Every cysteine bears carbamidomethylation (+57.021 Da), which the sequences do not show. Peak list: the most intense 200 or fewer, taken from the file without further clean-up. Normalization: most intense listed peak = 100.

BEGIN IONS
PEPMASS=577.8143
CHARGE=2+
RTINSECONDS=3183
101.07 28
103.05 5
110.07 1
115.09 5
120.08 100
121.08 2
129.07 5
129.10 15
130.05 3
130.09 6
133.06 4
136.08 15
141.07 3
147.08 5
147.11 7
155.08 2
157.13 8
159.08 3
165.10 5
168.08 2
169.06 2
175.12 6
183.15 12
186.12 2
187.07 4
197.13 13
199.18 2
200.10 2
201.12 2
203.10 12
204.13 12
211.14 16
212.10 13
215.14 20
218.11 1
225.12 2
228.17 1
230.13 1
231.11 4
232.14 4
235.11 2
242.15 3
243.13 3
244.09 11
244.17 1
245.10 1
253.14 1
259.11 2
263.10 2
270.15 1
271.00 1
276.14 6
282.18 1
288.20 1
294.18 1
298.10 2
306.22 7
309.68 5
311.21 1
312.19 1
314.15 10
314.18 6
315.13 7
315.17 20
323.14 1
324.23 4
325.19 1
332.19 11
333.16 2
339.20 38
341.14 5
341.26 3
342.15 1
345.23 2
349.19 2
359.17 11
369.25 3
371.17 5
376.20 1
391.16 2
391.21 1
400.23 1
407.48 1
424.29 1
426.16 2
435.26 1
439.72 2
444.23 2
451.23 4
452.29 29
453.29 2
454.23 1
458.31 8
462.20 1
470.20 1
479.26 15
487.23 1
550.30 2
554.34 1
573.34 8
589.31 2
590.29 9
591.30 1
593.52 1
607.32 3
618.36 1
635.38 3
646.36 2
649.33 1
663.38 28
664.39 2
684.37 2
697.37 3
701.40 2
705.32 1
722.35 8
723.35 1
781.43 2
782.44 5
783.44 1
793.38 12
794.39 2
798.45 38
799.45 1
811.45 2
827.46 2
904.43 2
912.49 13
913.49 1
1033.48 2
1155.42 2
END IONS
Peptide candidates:
1. EINPQDLLGR: 0.99
PTMs: none; Molecular formula: C49H83N15O17; Calculated mass: 1153.6091 Da; Mass error: +4.2 ppm; Backbone bonds with an ion: 8 of 9; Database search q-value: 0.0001; Neutral mass: 1153.614 Da; Stretches of unproven order: E1-I2
What each peak is:
y1+: 175.12
y2+: 232.14
y3+: 345.23
y4+: 458.31
y5+: 573.34
y6+: 701.40
y7+: 798.45
y8+: 912.49
b2+: 243.13
b4+: 454.23
y6-NH3+: 684.37
y7-NH3+: 781.43
y7-NH3++: 391.21
b2-H2O+: 225.12
a2+: 215.14
y7+ isotope: 799.45
y8+ isotope: 913.49

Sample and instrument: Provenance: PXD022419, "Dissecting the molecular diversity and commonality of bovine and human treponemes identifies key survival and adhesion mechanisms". Experimental condition: organism: Treponema sp. T19; material: cell pellet. The proteins were cleaved with trypsin. The measurements were made on Q Exactive.